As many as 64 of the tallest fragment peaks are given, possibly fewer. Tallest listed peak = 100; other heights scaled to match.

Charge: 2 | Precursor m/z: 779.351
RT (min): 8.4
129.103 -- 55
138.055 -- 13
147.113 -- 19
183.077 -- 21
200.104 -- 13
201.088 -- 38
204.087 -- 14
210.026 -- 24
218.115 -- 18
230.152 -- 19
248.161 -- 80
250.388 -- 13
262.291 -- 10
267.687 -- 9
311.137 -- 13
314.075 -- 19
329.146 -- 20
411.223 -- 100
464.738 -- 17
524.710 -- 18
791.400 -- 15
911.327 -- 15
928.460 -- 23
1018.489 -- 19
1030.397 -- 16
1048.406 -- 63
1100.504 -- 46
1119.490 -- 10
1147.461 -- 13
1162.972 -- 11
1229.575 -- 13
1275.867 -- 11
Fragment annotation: [(129.103, "y1-H2O"), (147.113, "y1"), (183.077, "b2-H2O"), (200.104, "int(AQ)"), (201.088, "b2"), (230.152, "y2-H2O"), (248.161, "y2"), (311.137, "b3-H2O"), (329.146, "b3"), (411.223, "y3"), (464.738, "y8²⁺"), (524.710, "b10²⁺"), (791.400, "y7"), (928.460, "y8"), (1030.397, "b10-H2O"), (1048.406, "b10"), (1100.504, "y10"), (1147.461, "b11"), (1229.575, "y11")]
Sequence: [+27.9949]-TAQEGDHGSHVYTK
Probability correct: 85%
Other candidates: T[+27.9949]AQEGDHGSHVYTK (5%)
Formula: C65H96N20O25; Calculated mass: 1556.6855 Da; Bond coverage: 9 of 13; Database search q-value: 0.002; Source protein: Alpha-2-macroglobulin (A2M, P01023); Residues: 1134-1147; Measured neutral mass: 1556.687 Da; Stretches of unproven order: T1-A2, G5-D6, G8-H10

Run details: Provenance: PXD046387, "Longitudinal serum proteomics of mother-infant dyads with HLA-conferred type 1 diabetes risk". The sample was taken from Homo sapiens. Serum diluted in 8 M urea, reduced (DTT), alkylated (IAA), trypsin digested, SepPak desalted; 500 ng on EASY-nLC 1200 with 40 cm C18 column, Q Exactive HF, data-dependent top-15 HCD. Protease: trypsin. Instrument: Q Exactive HF, HCD.